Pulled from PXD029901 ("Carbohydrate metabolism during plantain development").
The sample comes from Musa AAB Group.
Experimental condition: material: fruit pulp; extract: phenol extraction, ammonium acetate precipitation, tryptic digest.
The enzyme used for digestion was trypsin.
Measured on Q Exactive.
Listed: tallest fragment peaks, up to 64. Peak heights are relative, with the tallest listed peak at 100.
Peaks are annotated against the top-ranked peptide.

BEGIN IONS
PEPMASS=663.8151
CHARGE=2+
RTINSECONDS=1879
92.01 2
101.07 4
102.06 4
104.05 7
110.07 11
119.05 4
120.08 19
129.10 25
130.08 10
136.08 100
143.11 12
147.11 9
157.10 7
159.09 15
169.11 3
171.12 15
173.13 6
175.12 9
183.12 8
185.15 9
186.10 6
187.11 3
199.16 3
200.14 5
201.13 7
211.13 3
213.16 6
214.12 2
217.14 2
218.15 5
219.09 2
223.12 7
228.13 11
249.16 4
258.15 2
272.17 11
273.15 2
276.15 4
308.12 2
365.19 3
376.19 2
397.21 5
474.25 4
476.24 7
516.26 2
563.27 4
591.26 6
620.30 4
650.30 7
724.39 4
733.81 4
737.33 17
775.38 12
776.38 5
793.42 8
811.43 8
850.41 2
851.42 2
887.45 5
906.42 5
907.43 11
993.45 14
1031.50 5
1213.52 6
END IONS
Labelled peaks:
y1 +K 147.11
y2 +E 276.15
y4 +AE 476.24
y5 +D 591.26
y7 +IA 775.38
y8 +M 906.42
y9 +S 993.45
y2-H2O 258.15
internal-GYS 308.12
immonium E 102.06
immonium M 104.05
immonium Y 136.08
Top candidate: IGYSMIADAEEK
Probability correct: 99%
PTMs: none
Precursor mass error: -1.3 ppm
Order not shown by the fragments: I1-Y3, I6-A7, A9-E10